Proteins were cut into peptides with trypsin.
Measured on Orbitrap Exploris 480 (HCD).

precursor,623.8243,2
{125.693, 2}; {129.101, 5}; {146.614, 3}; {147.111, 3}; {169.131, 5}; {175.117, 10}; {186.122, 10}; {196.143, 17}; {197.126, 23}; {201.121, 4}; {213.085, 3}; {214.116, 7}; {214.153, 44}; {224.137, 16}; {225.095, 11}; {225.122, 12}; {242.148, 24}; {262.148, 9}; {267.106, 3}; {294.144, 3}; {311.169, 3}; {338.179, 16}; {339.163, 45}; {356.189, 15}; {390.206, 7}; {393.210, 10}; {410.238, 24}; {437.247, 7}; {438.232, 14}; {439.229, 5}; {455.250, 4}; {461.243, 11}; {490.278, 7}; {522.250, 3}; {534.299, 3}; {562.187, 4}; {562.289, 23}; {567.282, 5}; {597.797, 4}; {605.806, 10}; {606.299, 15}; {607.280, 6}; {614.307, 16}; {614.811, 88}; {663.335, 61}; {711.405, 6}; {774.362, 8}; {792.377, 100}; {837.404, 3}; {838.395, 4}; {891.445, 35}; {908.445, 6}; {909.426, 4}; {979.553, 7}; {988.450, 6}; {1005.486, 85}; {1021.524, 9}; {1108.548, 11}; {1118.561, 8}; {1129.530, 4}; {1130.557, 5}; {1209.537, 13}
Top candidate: QLNVETTAQSR
Certainty: firm, 99%
Chemical formula: C50H87N17O20
Error: +2.2 ppm
Neutral mass: 1245.634 Da
Order taken from the database: none
Fragment ions:
y1: 175.117
y2: 262.148
y3: 390.206
y4: 461.243
y5: 562.289
y6: 663.335
y7: 792.377
y8: 891.445
y9: 1005.486
y10: 1118.561
b2: 242.148
b3: 356.189
y7-H2O: 774.362
b2-H2O: 224.137
b2-NH3: 225.122
b3-H2O: 338.179
b3-NH3: 339.163
b4-H2O: 437.247
b4-NH3: 438.232
a2: 214.153
precursor-H2O^2: 614.811
int. NV-CO: 186.122
int. NV: 214.116